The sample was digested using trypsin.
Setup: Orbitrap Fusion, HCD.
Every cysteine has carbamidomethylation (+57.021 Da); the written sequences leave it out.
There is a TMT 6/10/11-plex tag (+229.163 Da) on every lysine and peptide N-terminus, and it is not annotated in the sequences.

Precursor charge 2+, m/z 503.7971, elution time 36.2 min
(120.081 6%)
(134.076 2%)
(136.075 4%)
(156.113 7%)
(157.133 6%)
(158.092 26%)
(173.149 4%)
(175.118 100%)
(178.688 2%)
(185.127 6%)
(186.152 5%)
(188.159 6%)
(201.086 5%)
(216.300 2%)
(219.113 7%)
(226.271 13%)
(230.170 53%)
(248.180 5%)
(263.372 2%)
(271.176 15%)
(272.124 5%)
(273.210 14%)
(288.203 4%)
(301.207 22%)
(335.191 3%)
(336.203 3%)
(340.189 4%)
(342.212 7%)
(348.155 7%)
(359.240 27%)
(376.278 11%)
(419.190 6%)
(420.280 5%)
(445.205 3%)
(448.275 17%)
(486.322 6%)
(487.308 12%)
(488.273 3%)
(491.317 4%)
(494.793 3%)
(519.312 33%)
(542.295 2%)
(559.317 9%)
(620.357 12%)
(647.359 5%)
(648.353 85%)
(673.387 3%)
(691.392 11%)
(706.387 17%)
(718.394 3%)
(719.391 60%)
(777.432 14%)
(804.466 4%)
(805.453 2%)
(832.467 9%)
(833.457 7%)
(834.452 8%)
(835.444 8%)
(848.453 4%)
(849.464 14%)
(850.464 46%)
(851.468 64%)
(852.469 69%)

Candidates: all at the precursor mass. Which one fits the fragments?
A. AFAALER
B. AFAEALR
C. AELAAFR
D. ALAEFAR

Best fit: B

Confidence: 99%
Assigned peaks:
y_1	175.118
b_4	648.353
b_5	719.391
intact tag	230.170
b_3	519.312
y_3	359.240
y_1-NH3	158.092
b_1	301.207
b_2	448.275
y_6	706.387
y_2-NH3	271.176
a_1	273.210
a_4	620.357
a_5	691.392
b_6	832.467
y_5	559.317
int(FAE)	348.155
int(FA)	219.113
y_3-NH3	342.212
imm F	120.081
int(AL-CO)	157.133
int(AL)	185.127
int(FAEA)	419.190
int(AEA)	272.124
int(AE)	201.086
a_2	420.280
a_3	491.317
y_2	288.203
prec-H2O^2+	494.793
y_5-NH3	542.295